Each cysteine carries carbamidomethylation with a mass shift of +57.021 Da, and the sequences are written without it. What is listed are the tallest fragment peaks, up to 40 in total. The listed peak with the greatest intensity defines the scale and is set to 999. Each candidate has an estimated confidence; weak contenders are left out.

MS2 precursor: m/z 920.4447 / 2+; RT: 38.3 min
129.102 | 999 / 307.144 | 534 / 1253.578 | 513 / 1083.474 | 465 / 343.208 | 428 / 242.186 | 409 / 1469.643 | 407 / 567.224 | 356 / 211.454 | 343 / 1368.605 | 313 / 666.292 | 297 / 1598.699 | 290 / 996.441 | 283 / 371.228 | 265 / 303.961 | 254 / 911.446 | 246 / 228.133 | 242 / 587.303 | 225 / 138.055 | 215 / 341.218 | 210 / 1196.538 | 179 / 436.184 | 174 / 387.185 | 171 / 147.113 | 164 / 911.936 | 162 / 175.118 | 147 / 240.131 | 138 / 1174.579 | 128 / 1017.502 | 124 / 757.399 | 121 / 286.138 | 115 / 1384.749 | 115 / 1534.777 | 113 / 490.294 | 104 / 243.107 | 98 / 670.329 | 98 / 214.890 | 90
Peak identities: {"147.11": "y1 +K", "307.14": "y2 +C", "436.18": "y3 +E", "567.22": "y4 +M", "666.29": "y5 +V", "996.44": "y9", "1083.47": "y10 +S", "1196.54": "y11 +L", "1253.58": "y12 +G", "1368.61": "y13 +N(deam)", "1469.64": "y14 +T", "1598.70": "y15 +E", "242.19": "b2 +LK", "371.23": "b3 +E", "587.30": "b5 +TN(deam)", "757.40": "b7 +GL", "1174.58": "b12", "129.10": "y1-H2O", "911.45": "prec-H2O²⁺", "911.94": "prec-NH3²⁺", "286.14": "N(deam)GL internal", "387.19": "TN(deam)GL internal"}
Suggested sequence: LKETN(deam)GLSGSSVVMECK (99%)
Elemental formula: C75H130N20O29S2 | Intensity explained: 71% | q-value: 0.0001 | From protein: Titin (Ttn, A2ASS6) | Organism: Mus musculus

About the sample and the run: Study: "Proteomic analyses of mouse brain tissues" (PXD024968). The origin of the sample is Mus musculus. For digestion, trypsin was used. Fragmentation by HCD; spectra measured on Q Exactive HF.